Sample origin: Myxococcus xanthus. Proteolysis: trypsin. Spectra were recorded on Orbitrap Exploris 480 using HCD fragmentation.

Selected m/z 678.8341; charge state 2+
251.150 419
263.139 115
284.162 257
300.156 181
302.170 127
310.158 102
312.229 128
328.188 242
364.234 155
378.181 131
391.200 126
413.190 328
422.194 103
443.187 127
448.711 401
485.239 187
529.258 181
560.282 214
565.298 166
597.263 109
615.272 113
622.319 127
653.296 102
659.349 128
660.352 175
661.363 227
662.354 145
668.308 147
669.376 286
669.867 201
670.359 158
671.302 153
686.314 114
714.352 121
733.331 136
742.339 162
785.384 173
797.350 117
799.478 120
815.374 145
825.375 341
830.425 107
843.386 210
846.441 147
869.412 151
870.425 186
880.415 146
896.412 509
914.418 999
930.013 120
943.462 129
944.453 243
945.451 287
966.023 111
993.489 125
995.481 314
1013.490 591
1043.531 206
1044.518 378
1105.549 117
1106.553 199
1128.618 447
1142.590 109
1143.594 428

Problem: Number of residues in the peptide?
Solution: 14 amino acid residues.

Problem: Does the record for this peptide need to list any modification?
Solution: None to report.

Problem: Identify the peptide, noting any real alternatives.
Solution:
- VEAGQGEATAVIDP (high, 99%)

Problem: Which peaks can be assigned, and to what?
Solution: 300.156: b3, 328.188: internal VID, 485.239: b5, 653.296: b7-H2O, 671.302: b7, 742.339: b8, 825.375: b9-H2O, 843.386: b9, 896.412: b10-H2O, 914.418: b10, 995.481: b11-H2O, 1013.490: b11

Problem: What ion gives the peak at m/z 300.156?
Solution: It is b3 at m/z 300.156: the first 3 residues (VEA), charge 1+.

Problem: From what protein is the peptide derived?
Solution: Phosphoribosylformylglycinamidine cyclo-ligase (purM, Q1D8V5), residues 332 to 345.

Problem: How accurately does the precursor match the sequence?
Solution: The computed m/z is 678.8357; the error is therefore -2.4 ppm.

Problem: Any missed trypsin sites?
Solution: There are none.